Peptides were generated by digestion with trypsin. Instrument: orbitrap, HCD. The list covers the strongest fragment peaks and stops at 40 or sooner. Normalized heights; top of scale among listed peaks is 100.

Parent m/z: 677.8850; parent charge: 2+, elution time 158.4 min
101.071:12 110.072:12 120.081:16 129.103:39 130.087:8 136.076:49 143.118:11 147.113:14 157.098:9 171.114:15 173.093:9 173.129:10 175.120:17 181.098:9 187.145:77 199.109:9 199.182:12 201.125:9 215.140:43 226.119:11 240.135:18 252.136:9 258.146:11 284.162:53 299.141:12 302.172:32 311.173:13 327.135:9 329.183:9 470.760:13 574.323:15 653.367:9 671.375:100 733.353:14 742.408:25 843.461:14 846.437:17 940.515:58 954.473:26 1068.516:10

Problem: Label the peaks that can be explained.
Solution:
* 671.38 = y7
* 187.15 = a2
* 940.52 = y10
* 284.16 = b3-H2O
* 215.14 = b2
* 129.10 = y1-H2O
* 302.17 = b3
* 742.41 = y8
* 171.11 = PT-CO internal
* 574.32 = y6
* 147.11 = y1
* 843.46 = y9
* 470.76 = y10++
* 173.13 = IS-CO internal
* 173.09 = TA internal
* 653.37 = y7-H2O
* 199.11 = PT internal
* 201.13 = IS internal
* 181.10 = PT-H2O internal
* 130.09 = y1-NH3

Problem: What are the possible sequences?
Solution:
- TISLPTAPPATGTK [confident]